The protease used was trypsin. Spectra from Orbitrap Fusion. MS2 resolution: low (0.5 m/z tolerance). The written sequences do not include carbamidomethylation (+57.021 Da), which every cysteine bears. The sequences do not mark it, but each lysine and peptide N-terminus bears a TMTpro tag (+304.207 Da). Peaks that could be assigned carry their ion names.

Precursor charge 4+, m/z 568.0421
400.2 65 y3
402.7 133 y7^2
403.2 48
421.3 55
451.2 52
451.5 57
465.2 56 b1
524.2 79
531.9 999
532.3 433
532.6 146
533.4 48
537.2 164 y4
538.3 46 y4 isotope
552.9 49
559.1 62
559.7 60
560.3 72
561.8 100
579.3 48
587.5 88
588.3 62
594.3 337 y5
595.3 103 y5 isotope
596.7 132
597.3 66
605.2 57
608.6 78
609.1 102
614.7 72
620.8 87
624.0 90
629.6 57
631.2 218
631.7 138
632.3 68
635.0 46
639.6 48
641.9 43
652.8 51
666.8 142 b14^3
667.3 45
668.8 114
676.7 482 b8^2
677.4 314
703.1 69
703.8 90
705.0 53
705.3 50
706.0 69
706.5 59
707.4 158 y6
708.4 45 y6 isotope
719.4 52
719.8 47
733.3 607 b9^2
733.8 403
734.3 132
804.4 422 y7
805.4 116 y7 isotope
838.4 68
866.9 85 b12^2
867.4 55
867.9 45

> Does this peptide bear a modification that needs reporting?
None.

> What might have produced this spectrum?
CLNSRPCCLPLGHQPR (0.99)

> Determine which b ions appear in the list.
b1, b8, b9, b12 and b14.

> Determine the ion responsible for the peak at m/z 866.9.
m/z 866.9 = b12^2; the first 12 residues (CLNSRPCCLPLG), charge 2+.

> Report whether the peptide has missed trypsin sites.
None present.